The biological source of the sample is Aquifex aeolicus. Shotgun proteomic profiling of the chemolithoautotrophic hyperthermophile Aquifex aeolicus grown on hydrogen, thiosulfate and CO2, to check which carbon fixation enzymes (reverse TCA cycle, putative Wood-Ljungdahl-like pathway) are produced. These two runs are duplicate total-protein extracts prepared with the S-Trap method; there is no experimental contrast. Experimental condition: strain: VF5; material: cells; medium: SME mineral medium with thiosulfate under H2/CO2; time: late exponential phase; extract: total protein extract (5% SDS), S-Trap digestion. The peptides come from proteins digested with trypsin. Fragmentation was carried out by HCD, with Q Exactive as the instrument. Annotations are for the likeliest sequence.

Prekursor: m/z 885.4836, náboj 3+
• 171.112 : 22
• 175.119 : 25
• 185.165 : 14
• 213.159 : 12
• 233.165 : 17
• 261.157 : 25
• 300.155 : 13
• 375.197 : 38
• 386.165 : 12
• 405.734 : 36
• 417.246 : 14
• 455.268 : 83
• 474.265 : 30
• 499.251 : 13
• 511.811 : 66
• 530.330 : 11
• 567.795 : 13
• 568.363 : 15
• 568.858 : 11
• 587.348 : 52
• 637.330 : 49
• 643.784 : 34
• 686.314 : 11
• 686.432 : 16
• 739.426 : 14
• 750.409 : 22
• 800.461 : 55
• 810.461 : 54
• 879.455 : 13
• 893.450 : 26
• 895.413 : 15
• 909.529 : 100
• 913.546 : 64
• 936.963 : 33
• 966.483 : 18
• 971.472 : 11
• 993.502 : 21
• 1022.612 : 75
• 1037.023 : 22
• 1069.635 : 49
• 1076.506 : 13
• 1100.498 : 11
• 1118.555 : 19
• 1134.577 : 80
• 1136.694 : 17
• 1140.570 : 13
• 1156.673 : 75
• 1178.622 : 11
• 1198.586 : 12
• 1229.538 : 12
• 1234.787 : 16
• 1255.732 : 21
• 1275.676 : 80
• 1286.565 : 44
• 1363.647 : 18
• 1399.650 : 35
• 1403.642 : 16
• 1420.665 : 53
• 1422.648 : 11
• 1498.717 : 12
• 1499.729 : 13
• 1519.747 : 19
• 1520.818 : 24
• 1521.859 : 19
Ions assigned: 261.157 [y2], 375.197 [y3], 474.265 [y4], 637.330 [y5], 750.409 [y6], 879.455 [y7], 966.483 [y8], 1134.577 [y10], 567.795 [y10^2], 1363.647 [y12], 1420.665 [y13], 1519.747 [y14], 739.426 [b7], 810.461 [b8], 405.734 [b8^2], 909.529 [b9], 455.268 [b9^2], 1022.612 [b10], 511.811 [b10^2], 1403.642 [y13-NH3], 800.461 [b16-H2O^2], 171.112 [internal AV], 185.165 [internal VI-CO], 213.159 [internal VI], 386.165 [internal VGND]
Ranked matches:
1) GFRPPALAVILVGNDPASEIYVNNK (99%)
PTMs: none | Mass error: +2.3 ppm | Matched intensity: 50% | Backbone bonds with an ion: 15 of 24 | Organism: Aquifex aeolicus | Measured neutral mass: 2653.429 Da
Another precursor seems to contribute: IFTGNSHDVEEGLVSGVLNVGIIER, charge 3, m/z 885.46; its peaks: 175.119 [y1], 417.246 [y3], 530.330 [y4], 587.348 [y5], 913.546 [y8], 1069.635 [y10], 1100.498 [b10], 1156.673 [y11], 1229.538 [b11], 1255.732 [y12], 1286.565 [b12], 1399.650 [b13], 1498.717 [b14]